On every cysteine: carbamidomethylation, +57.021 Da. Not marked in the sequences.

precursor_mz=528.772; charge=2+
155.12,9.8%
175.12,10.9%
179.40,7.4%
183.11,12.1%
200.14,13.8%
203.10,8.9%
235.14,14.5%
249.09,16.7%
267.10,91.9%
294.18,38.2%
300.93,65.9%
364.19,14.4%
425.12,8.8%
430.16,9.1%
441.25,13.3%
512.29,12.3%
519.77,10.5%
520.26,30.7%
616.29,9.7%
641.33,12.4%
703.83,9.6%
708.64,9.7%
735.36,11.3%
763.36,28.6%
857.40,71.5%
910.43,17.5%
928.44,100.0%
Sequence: KASEEAFFK
ID confidence: confident
Formula: C49H73N11O15 | Calculated monoisotopic mass: 1055.5288 Da | Bonds covered: 7 of 8 | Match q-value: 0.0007 | Order not fixed by the main ion series: S3-E4
Marked peaks: 294.18 [y2], 441.25 [y3], 512.29 [y4], 641.33 [y5], 857.40 [y7], 928.44 [y8], 200.14 [b2], 616.29 [b6], 763.36 [b7], 910.43 [b8], 183.11 [b2-17], 735.36 [a7], 519.77 [p-18(2+)], 520.26 [p-17(2+)]

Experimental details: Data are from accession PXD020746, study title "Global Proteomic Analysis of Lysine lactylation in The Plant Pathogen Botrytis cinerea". Proteome-wide survey of lysine lactylation in the necrotrophic plant pathogen Botrytis cinerea. Mycelial proteins from a pooled set of cultures were digested, lactylated peptides were enriched with a pan anti-lactyllysine antibody and identified by LC-MS/MS; there is no comparison between conditions. Enzymatic digestion was performed using trypsin. Instrument and fragmentation method: Q Exactive HF, HCD.